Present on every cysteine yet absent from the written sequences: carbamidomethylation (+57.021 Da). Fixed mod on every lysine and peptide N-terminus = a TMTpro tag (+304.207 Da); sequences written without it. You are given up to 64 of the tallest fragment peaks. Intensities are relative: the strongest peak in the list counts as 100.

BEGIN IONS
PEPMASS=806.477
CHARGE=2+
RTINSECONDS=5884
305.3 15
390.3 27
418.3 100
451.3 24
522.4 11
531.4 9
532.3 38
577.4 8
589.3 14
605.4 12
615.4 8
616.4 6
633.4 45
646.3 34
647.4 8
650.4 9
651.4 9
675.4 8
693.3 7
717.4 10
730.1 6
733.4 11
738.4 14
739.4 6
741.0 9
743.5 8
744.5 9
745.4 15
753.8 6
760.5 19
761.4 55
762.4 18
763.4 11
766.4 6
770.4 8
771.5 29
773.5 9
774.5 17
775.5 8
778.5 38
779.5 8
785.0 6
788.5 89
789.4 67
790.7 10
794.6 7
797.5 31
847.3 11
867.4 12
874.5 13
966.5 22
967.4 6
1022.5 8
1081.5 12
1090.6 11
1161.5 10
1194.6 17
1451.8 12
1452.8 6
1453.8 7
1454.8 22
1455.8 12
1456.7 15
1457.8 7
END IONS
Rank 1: LLDVESEAK 0.99
Modified residues: only the fixed ones; Chemical formula: C59[13C]14H124N12[15N]4O23; Monoisotopic mass: 1610.9376 Da; Bond coverage: 8 of 8; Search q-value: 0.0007; Protein match: Treslin (TICRR, Q7Z2Z1); Precursor neutral mass: 1610.939 Da; Stretches of unproven order: none
What each peak is:
418.3	b1
633.4	y3-H2O
532.3	y7-H2O++
646.3	b3
797.5	prec-H2O++
390.3	a1
451.3	y1
966.5	y6
1194.6	y8
745.4	b4
738.4	y4
874.5	b5
867.4	y5
1081.5	y7
522.4	y2
1090.6	b7
1161.5	b8
531.4	b2
651.4	y3
647.4	b3 13C
967.4	y6 13C
739.4	y4 13C

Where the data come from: Sample source (organism): Homo sapiens. Sample conditions: strain: HEK293; material: streptavidin pulldown of cell lysate; extract: biotinylated proteins (BASU proximity labelling, streptavidin enrichment); mixed conditions: ZIKV sfRNA-BoxB or control RNA motif, Zika virus or mock infection. The sample was digested using trypsin. The instrument in this experiment was Q Exactive HF; ions were fragmented by CID. Fragment tolerance: 0.5 m/z.